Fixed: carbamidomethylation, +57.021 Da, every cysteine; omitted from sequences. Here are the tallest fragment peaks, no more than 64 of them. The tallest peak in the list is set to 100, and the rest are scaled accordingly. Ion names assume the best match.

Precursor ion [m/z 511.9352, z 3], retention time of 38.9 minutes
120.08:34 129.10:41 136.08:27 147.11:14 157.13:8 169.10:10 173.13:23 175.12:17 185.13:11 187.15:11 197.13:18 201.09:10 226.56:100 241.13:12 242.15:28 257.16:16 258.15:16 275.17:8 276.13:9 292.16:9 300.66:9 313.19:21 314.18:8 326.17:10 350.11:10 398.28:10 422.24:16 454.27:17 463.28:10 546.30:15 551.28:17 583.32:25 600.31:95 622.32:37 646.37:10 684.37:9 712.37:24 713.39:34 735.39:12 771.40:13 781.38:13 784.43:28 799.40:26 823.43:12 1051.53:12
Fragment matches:
y1: 147.11
y2: 275.17
y3: 422.24
y4: 551.28
y5: 622.32
b4: 454.27
b5: 583.32
b5(2+): 292.16
b6: 712.37
b7: 799.40
y1-H2O: 129.10
y2-NH3: 258.15
b2-NH3: 241.13
b7-H2O: 781.38
a6: 684.37
a7: 771.40
int PVE: 326.17
immonium F: 120.08
Possible peptides:
1. TRPVEESLAEFQK: very strong
Monoisotopic mass: 1532.7835 Da; Explained intensity: 37%; Bonds covered: 9 of 12; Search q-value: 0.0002; Precursor neutral mass: 1532.784 Da

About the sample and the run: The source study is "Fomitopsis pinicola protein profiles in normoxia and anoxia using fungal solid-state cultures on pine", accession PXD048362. Organism: Fomitopsis pinicola. The digest was prepared with trypsin. Measured on Orbitrap Exploris 480.